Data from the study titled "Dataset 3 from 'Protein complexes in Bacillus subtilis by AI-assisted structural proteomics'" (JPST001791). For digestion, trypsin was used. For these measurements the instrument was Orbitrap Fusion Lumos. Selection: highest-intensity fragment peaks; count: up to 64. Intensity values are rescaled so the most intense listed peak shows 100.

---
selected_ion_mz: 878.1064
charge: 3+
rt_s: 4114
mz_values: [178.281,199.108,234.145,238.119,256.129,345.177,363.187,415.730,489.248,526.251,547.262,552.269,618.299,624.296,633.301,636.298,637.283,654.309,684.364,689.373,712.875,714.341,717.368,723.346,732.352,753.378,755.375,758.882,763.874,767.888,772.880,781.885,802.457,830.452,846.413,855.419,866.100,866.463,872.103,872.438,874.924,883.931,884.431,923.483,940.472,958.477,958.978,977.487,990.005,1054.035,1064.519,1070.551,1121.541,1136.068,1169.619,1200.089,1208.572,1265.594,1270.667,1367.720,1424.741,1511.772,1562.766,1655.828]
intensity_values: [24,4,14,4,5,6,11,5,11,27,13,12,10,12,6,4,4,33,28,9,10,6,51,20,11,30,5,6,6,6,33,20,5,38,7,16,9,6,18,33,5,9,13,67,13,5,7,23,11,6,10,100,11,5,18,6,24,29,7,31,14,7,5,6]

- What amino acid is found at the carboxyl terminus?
  Lysine, K.

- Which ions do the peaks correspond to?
  199.108 is internal PT, 234.145 is y2, 238.119 is internal GPT-H2O, 256.129 is internal GPT, 345.177 is y3-H2O, 363.187 is y3, 415.730 is b8++, 489.248 is b9++, 526.251 is y4, 547.262 is b5, 552.269 is b11-H2O++, 618.299 is b6, 624.296 is b13-H2O++, 633.301 is b13++, 636.298 is y5-H2O, 637.283 is y5-NH3, 654.309 is y5, 684.364 is y12++, 689.373 is a7, 712.875 is y13++, 717.368 is b7, 723.346 is b15-H2O++, 732.352 is b15++, 753.378 is y6, 772.880 is b16-H2O++, 781.885 is b16++, 802.457 is a8, 830.452 is b8, 846.413 is b17-H2O++, 855.419 is b17++, 866.463 is y7, 872.103 is precursor-H2O+++, 872.438 is precursor-NH3+++, 874.924 is b18-H2O++, 883.931 is b18++, 884.431 is b18++ M+1, 923.483 is y8, 940.472 is b19++, 958.477 is y18++, 958.978 is y18++ M+1, 977.487 is b9, 990.005 is b20++, 1054.035 is b21++, 1064.519 is b10, 1070.551 is y9, 1121.541 is b11, 1169.619 is y10, 1200.089 is b23++, 1208.572 is b12, 1265.594 is b13, 1270.667 is y11, 1367.720 is y12, 1424.741 is y13, 1511.772 is y14, 1562.766 is b16, 1655.828 is y16

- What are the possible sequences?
  RFGADAVLM[Oxidation]SGSGPTVFGLVQYESK [high, 99%]

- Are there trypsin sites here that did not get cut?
  1, C-terminal to R1.

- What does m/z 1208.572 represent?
  The peak at m/z 1208.572 is b12: the first 12 residues (RFGADAVLMSGS), charge 1+.

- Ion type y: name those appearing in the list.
  y2, y3, y4, y5, y6, y7, y8, y9, y10, y11, y12, y13, y14, y16 and y18.

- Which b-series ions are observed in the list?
  b5, b6, b7, b8, b9, b10, b11, b12, b13, b15, b16, b17, b18, b19, b20, b21 and b23.